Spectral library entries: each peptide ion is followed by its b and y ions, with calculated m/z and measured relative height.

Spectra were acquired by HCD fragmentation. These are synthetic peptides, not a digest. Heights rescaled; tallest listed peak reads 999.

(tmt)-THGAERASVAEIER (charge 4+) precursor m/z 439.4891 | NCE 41
[175.119, 999] y1, [234.642, 509] b2++, [263.153, 200] b3++, [294.498, 120] b6+++, [298.671, 80] b4++,
[304.162, 380] y2, [318.177, 70] b7+++, [331.218, 430] b1, [347.188, 200] b8+++, [358.701, 280] y6++,
[363.193, 60] b5++, [417.246, 649] y3, [441.243, 230] b6++, [475.580, 40] y13+++, [476.762, 80] b7++,
[515.786, 50] y9++, [520.278, 649] b8++, [525.298, 70] b3, [546.288, 410] y4, [569.812, 350] b9++,
[580.307, 70] y10++, [596.335, 80] b4, [605.331, 230] b10++, [615.826, 130] y11++, [617.325, 460] y5,
[644.336, 370] y12++, [669.852, 100] b11++, [716.394, 120] y6, [725.378, 50] b5, [803.426, 120] y7,
[874.463, 120] y8

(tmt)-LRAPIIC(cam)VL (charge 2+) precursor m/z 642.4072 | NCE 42
[132.102, 120] y1, [231.170, 150] y2, [334.226, 320] b4++, [343.254, 110] b1, [390.768, 739] b5++,
[391.201, 60] y3, [447.310, 689] b6++, [471.284, 10] y8++, [499.355, 220] b2, [527.326, 999] b7++,
[570.393, 100] b3, [576.860, 90] b8++, [667.445, 60] b4, [714.422, 20] y6, [780.529, 529] b5,
[893.613, 340] b6, [941.560, 40] y8, [1053.644, 130] b7, [1152.712, 20] b8

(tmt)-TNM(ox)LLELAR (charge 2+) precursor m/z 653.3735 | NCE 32
[175.119, 999] y1, [246.156, 70] y2, [331.218, 280] b1, [359.240, 609] y3, [445.261, 150] b2,
[488.283, 70] y4, [592.296, 120] b3, [601.367, 130] y5, [705.380, 260] b4, [714.451, 170] y6,
[818.464, 170] b5, [947.507, 559] b6, [975.529, 100] y8, [1060.591, 170] b7, [1131.628, 170] b8

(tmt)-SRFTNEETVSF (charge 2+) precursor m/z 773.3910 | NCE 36
[166.086, 280] y1, [253.118, 340] y2, [317.202, 20] b1, [418.235, 70] b5++, [473.303, 50] b2,
[482.756, 300] b6++, [547.277, 989] b7++, [597.801, 999] b8++, [620.372, 10] b3, [647.335, 250] b9++,
[690.852, 150] b10++, [721.419, 20] b4, [835.462, 60] b5, [964.505, 150] b6, [1093.548, 340] b7,
[1194.595, 310] b8, [1293.664, 50] b9, [1380.696, 20] b10

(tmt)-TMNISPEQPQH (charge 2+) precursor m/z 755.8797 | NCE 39
[156.077, 999] y1, [284.135, 60] y2, [331.218, 160] b1, [381.188, 290] y3, [462.258, 180] b2,
[576.301, 679] b3, [689.385, 450] b4, [735.342, 30] y6, [776.417, 609] b5, [873.470, 10] b6,
[1002.513, 190] b7, [1130.571, 120] b8

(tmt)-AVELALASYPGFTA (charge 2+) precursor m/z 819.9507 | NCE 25
[191.103, 40] y2, [338.171, 40] y3, [492.245, 999] y5, [642.402, 40] b4, [655.309, 80] y6,
[713.440, 160] b5, [826.524, 180] b6, [897.561, 270] b7, [984.593, 280] b8, [1147.656, 100] b9

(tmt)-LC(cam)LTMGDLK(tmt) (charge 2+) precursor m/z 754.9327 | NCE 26
[343.254, 380] b1, [376.276, 210] y1, [489.360, 999] y2, [503.285, 190] b2, [604.387, 50] y3,
[616.369, 210] b3, [661.408, 230] y4, [717.417, 200] b4, [792.449, 200] y5, [848.457, 160] b5,
[893.496, 280] y6, [905.479, 50] b6, [1006.580, 140] y7, [1020.506, 879] b7, [1133.590, 120] b8,
[1166.611, 340] y8

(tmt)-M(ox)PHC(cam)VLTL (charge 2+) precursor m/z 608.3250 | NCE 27
[233.150, 90] y2, [346.234, 30] y3, [377.206, 40] b1, [386.178, 410] b4++, [435.712, 999] b5++,
[492.254, 959] b6++, [542.778, 350] b7++, [605.333, 10] y5, [611.317, 80] b3, [771.348, 30] b4,
[870.416, 50] b5, [983.500, 30] b6

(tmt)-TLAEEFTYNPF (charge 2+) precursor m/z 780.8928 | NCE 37
[166.086, 50] y1, [263.139, 929] y2, [331.218, 120] b1, [377.182, 40] y3, [444.302, 160] b2,
[515.339, 240] b3, [644.382, 430] b4, [773.424, 999] b5, [920.493, 500] b6, [1021.540, 420] b7,
[1184.604, 90] b8, [1298.647, 150] b9

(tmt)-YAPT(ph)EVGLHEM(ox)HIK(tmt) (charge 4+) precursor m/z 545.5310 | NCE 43
[313.713, 70] y3++, [376.276, 709] y1, [384.885, 10] y7+++, [393.234, 519] b1, [451.752, 10] y5++,
[464.271, 999] b2, [489.360, 320] y2, [520.281, 60] y6++, [561.323, 20] b3, [576.823, 20] y7++,
[605.334, 50] y8++, [626.419, 170] y3

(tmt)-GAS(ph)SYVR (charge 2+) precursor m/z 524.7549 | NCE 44
[175.119, 999] y1, [274.187, 90] y2, [287.192, 90] b1, [358.229, 110] b2, [437.251, 50] y3,
[524.283, 160] y4

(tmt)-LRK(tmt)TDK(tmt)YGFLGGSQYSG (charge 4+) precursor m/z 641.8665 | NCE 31
[163.071, 262] y2, [326.135, 61] y3, [358.234, 20] b5+++, [536.848, 61] b5++, [599.705, 20] b9+++,
[656.406, 30] b11+++, [675.414, 71] b12+++, [704.424, 242] b13+++, [747.110, 999] b14+++, [801.465, 161] b15+++,
[1056.133, 20] b13++, [1120.162, 30] b14++

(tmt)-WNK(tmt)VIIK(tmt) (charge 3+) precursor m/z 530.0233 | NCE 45
[376.276, 999] y1, [416.250, 360] b1, [444.279, 559] b3++, [489.360, 759] y2, [493.813, 549] b4++,
[529.889, 80] y5++, [530.292, 250] b2, [550.355, 300] b5++, [586.910, 190] y6++, [602.444, 579] y3,
[606.897, 60] b6++, [701.512, 280] y4, [887.550, 100] b3, [986.619, 80] b4, [1099.703, 30] b5,
[1172.813, 10] y6

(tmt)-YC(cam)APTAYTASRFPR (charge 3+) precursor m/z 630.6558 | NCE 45
[175.119, 410] y1, [210.124, 60] y3++, [272.172, 220] y2, [367.209, 30] y6++, [393.234, 360] b1,
[417.733, 20] y7++, [419.240, 170] y3, [499.264, 30] y8++, [534.783, 20] y9++, [553.264, 939] b2,
[575.341, 30] y4, [585.307, 20] y10++, [624.301, 999] b3, [633.833, 70] y11++, [662.373, 20] y5,
[669.352, 20] y12++, [721.354, 60] b4, [733.410, 30] y6, [749.367, 40] y13++, [822.402, 250] b5,
[834.458, 50] y7, [893.439, 130] b6, [997.521, 40] y8, [1056.502, 30] b7, [1068.558, 30] y9,
[1169.606, 20] y10, [1266.659, 60] y11, [1337.696, 20] y12